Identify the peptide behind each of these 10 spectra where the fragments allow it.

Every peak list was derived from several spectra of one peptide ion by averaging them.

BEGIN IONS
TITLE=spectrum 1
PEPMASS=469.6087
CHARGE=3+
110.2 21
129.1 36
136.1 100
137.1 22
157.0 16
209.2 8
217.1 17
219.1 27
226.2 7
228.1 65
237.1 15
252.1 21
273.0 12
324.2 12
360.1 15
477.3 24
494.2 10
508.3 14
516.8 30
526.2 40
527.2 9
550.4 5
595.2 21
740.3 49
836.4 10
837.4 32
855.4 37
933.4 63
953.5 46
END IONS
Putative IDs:
* NILLVNSAANHLK [0.90]
Order not shown by the fragments: N1-I2, V5-N6, S7-K13
Peak assignments: 110.2 (imm H), 129.1 (y1-18), 228.1 (b2), 324.2 (b3-17), 477.3 (y9(2+)), 494.2 (y4-17), 740.3 (y7), 836.4 (y8-18), 953.5 (y9)

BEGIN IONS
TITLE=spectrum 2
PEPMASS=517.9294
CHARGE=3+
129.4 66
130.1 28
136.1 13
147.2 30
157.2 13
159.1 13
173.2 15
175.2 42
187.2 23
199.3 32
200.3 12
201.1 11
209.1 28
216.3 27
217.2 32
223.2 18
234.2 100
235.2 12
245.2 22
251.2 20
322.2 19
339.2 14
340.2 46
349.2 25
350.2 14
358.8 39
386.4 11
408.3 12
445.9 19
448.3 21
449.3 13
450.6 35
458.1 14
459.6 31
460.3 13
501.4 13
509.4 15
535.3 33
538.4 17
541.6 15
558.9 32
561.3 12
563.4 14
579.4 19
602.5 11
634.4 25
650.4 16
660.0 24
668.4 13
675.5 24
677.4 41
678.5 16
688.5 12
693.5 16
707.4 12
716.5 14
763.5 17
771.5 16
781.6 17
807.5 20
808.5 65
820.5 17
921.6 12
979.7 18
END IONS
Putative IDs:
* MAHLQSLHVWDSK [0.99]
Order not shown by the fragments: M1-A2, L4-S6
Peak assignments: 147.2 (y1), 159.1 (imm W), 175.2 (a2), 217.2 (y2-17), 234.2 (y2), 340.2 (b3), 349.2 (y3), 386.4 (y6(2+)), 450.6 (y11(3+)), 459.6 (b8(2+)), 509.4 (b9(2+)), 535.3 (y4), 563.4 (b5-18), 602.5 (b10(2+)), 634.4 (y5), 650.4 (b6-18), 660.0 (b11(2+)), 668.4 (b6), 675.5 (y11(2+)), 771.5 (y6), 781.6 (b7)

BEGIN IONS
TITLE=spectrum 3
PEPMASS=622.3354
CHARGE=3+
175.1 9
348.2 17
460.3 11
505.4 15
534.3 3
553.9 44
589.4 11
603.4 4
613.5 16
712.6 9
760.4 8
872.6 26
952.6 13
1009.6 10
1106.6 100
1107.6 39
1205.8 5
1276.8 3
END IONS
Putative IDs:
* NVVEFAVPHILADDVAR [0.99]
Order not shown by the fragments: N1-E4, I10-D13, V15-A16
Peak assignments: 175.1 (y1), 460.3 (y4), 505.4 (y9(2+)), 553.9 (y10(2+) or b10(2+)), 589.4 (b5), 603.4 (y11(2+)), 712.6 (y13(2+)), 760.4 (b14(2+)), 872.6 (y8), 1009.6 (y9), 1106.6 (y10), 1107.6 (y10 isotope), 1205.8 (y11), 1276.8 (y12)

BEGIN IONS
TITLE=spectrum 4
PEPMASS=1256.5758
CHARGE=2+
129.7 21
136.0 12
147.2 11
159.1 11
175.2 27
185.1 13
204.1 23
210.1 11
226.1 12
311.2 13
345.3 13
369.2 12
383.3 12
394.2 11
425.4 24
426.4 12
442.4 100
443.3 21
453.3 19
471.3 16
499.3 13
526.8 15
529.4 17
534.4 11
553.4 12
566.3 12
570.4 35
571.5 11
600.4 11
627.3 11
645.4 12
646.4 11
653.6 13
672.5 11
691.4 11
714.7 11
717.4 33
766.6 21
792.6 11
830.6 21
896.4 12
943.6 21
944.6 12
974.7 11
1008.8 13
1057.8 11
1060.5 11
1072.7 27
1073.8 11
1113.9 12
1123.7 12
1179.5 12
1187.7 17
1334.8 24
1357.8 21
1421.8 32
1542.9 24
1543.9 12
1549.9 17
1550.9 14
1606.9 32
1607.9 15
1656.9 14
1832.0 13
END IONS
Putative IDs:
* M[+15.9949]GSGSVEQNGGASFDELLM[+15.9949]QPGLR [0.99]
Order not shown by the fragments: M1-N9, G11-A12, G22-L23
Peak assignments: 175.2 (y1), 345.3 (y3), 425.4 (y4-17), 442.4 (y4), 443.3 (y4 isotope), 553.4 (y5-17), 570.4 (y5), 571.5 (y5 isotope), 717.4 (y6), 766.6 (y14-18(2+)), 830.6 (y7), 943.6 (y8), 944.6 (y8 isotope), 1072.7 (y9), 1073.8 (y9 isotope), 1187.7 (y10), 1334.8 (y11), 1421.8 (y12), 1549.9 (y14), 1550.9 (y14 isotope), 1606.9 (y15), 1607.9 (y15 isotope), 1832.0 (y17-17)

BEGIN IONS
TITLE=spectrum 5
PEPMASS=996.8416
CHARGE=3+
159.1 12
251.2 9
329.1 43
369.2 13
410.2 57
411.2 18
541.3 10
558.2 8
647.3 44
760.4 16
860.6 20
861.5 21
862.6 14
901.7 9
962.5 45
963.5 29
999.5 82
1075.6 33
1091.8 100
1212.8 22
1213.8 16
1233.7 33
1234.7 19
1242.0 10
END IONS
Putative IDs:
* LPQAPGELPTLN[+0.9840]DWENHLTTIFPEVR [0.35]
* LPQAPGELPTLNDWEN[+0.9840]HLTTIFPEVR [0.30]
* LPQ[+0.9840]APGELPTLNDWENHLTTIFPEVR [0.25]
Peak assignments, assuming the first: 159.1 (imm W), 410.2 (b4), 411.2 (b4 isotope), 647.3 (y5), 760.4 (y6), 860.6 (y22(3+)), 861.5 (y7), 862.6 (y7 isotope), 962.5 (y8), 963.5 (y8 isotope), 1075.6 (y9), 1091.8 (y18(2+)), 1212.8 (y10 or y20(2+)), 1242.0 (y21(2+))

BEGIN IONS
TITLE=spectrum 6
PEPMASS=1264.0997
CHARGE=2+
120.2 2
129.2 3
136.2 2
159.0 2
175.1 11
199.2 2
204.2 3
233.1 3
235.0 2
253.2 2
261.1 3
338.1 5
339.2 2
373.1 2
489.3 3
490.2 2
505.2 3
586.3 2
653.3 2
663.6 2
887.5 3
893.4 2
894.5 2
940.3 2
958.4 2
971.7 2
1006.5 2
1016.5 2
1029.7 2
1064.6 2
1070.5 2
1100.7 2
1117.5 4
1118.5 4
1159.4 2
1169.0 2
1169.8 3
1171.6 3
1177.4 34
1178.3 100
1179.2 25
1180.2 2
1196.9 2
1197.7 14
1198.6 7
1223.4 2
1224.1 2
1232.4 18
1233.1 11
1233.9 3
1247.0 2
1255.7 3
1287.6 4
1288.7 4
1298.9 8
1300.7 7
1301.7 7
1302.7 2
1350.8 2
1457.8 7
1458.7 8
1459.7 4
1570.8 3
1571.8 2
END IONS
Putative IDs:
* LGSAAADM[+15.9949]SHIGLGITEAYWEYR [0.99]
Order not shown by the fragments: L1-D7, M8-H10, G12-L13, G14-I15, A18-Y19, W20-E21
Peak assignments: 136.2 (imm Y), 159.0 (imm W), 175.1 (y1), 338.1 (y2), 586.3 (b7), 653.3 (y4), 887.5 (y6), 940.3 (b10-17), 1016.5 (y7), 1070.5 (b11), 1117.5 (y8), 1177.4 (b22(2+)), 1287.6 (y10), 1288.7 (y10 isotope), 1457.8 (y12), 1458.7 (y12 isotope), 1570.8 (y13), 1571.8 (y13 isotope)

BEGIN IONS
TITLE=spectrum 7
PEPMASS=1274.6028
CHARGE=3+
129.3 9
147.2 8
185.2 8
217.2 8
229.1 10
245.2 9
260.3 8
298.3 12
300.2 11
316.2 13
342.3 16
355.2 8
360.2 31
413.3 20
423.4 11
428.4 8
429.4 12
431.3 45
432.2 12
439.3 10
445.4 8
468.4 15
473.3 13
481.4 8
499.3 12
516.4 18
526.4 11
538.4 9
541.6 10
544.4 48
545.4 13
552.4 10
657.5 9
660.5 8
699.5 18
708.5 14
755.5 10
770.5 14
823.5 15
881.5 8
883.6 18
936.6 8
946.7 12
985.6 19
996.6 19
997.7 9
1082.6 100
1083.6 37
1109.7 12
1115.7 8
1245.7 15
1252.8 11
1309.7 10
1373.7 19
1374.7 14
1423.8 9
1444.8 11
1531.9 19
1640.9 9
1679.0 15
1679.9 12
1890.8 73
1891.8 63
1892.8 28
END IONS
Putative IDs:
* PISLSEQQLIDC[+57.0215]GFAFNNFGC[+57.0215]NGGLPSQAFEYIK [0.99]
Order not shown by the fragments: P1-S3, L4-Q7, D11-F19, G20-C21, G24-L25, S27-Q28
Peak assignments: 147.2 (y1), 260.3 (y2), 298.3 (b3), 423.4 (y3), 481.4 (b5-17), 552.4 (y4), 699.5 (y5), 755.5 (b7), 770.5 (y6), 881.5 (y7-17), 883.6 (b8), 985.6 (y8), 996.6 (b9), 997.7 (b9 isotope), 1082.6 (y9), 1083.6 (y9 isotope), 1109.7 (b10), 1252.8 (y11), 1309.7 (y12), 1423.8 (y13), 1640.9 (y15)

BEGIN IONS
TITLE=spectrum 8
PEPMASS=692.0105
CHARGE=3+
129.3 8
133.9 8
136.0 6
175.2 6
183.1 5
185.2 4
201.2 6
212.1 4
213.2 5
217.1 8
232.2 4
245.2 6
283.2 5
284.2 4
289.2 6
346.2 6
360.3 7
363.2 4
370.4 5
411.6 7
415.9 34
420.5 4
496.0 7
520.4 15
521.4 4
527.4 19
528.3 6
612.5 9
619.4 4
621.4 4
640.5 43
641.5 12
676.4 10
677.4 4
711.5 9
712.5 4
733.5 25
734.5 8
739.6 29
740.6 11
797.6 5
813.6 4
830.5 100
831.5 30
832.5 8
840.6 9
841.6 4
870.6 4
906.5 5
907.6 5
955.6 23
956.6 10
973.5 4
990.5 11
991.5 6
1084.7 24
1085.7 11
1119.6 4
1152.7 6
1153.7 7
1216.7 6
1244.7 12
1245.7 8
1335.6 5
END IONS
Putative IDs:
* RAVTVIVTDEC[+57.0215]PGGVC[+57.0215]AGGR [0.99]
Order not shown by the fragments: R1-V5
Peak assignments: 175.2 (y1), 232.2 (y2), 289.2 (y3), 360.3 (y4), 370.4 (b7(2+)), 415.9 (y9(2+)), 496.0 (y10(2+)), 520.4 (y5), 521.4 (y5 isotope), 527.4 (b5), 528.3 (b5 isotope), 612.5 (a6), 619.4 (y6), 640.5 (b6), 641.5 (b6 isotope), 676.4 (y7), 677.4 (y7 isotope), 711.5 (a7), 733.5 (y8), 734.5 (y8 isotope), 739.6 (b7), 740.6 (b7 isotope), 830.5 (y9), 831.5 (y9 isotope), 840.6 (b8), 841.6 (b8 isotope), 955.6 (b9), 956.6 (b9 isotope), 973.5 (y10-17), 990.5 (y10), 991.5 (y10 isotope), 1084.7 (b10), 1085.7 (b10 isotope), 1119.6 (y11), 1244.7 (b11), 1245.7 (b11 isotope), 1335.6 (y13)

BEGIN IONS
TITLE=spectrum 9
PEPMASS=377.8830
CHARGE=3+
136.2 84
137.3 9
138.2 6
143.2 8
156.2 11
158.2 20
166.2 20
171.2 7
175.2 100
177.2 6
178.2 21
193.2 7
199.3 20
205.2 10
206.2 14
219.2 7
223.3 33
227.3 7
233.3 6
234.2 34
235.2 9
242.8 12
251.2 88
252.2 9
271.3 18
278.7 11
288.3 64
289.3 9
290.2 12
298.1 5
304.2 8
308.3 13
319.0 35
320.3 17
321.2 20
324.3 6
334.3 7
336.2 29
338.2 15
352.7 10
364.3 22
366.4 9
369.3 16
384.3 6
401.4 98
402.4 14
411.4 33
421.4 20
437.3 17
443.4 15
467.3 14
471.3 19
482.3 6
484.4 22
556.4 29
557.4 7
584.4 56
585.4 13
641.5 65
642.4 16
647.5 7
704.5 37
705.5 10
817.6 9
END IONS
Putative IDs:
* LHLGYM[+15.9949]LIR [0.99]
Order not shown by the fragments: L1-H2
Peak assignments: 136.2 (imm Y), 158.2 (y1-17), 175.2 (y1), 223.3 (a2), 233.3 (b2-18), 251.2 (b2), 271.3 (y2-17), 288.3 (y2), 336.2 (a3), 364.3 (b3), 366.4 (b6(2+)), 384.3 (y3-17), 401.4 (y3), 402.4 (y3 isotope), 421.4 (b4), 584.4 (b5), 585.4 (b5 isotope)

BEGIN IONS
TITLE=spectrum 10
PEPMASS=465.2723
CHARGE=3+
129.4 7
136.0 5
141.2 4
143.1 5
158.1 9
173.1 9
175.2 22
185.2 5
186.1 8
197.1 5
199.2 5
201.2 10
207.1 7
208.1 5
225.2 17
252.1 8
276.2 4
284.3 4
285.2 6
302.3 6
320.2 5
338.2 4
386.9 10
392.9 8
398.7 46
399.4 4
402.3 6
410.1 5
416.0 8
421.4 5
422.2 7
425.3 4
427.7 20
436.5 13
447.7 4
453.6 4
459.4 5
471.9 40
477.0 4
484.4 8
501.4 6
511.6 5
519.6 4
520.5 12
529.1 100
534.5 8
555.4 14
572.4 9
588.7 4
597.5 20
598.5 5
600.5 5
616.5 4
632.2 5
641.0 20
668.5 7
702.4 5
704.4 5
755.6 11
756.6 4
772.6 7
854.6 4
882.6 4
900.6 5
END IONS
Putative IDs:
* LSHNAVSIAGLRR [0.99]
Order not shown by the fragments: S7-I8, G10-R12
Peak assignments: 158.1 (y1-17), 173.1 (a2), 175.2 (y1), 201.2 (b2), 320.2 (b3-18), 338.2 (b3), 386.9 (y7(2+)), 398.7 (y11(3+)), 436.5 (y8(2+)), 471.9 (y9(2+)), 484.4 (y4-17), 501.4 (y4), 529.1 (y10(2+)), 555.4 (y5-17), 572.4 (y5), 597.5 (y11(2+)), 641.0 (y12(2+)), 755.6 (y7-17), 756.6 (y7-17 isotope), 772.6 (y7)

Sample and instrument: Species: Zea mays. For these spectra the fragmentation method was HCD. Low-resolution MS/MS; allow 0.5 m/z on fragment masses.